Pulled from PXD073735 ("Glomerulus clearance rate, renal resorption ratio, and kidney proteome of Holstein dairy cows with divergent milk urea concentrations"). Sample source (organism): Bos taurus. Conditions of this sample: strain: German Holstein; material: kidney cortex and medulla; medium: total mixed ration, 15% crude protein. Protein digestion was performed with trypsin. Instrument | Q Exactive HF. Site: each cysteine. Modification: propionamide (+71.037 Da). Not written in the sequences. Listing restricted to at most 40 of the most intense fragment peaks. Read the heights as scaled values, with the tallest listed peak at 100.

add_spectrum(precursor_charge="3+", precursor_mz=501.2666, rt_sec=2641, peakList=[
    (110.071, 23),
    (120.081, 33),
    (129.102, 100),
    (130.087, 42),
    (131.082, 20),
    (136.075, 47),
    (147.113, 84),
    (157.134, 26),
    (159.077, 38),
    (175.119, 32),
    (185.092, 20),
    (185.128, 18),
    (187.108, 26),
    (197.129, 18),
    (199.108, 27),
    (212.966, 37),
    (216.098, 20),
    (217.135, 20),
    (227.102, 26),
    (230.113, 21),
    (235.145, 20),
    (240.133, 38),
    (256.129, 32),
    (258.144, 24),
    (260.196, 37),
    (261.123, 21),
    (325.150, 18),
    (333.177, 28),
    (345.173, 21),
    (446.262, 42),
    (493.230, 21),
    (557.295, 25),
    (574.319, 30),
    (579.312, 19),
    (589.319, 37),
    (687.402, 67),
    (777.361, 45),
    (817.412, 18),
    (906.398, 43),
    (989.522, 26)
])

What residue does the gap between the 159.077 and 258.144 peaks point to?
The gap amounts to 99.067; the matching residue is valine (V) at residue mass 99.068.

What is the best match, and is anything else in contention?
ASVSPASSQLQLGEK, probability 0.99

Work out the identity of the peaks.
y1-H2O 129.102
y1-NH3 130.087
a2 131.082
y1 147.113
b2 159.077
b3-H2O 240.133
int SPA 256.129
b3 258.144
y3 333.177
b4 345.173
y4 446.262
y5-NH3 557.295
y5 574.319
y11^2 579.312
y6 687.402
y9 989.522

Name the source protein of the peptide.
Protein 4.1 (EPB41, A0A3Q1LTG0), residues 788 to 802.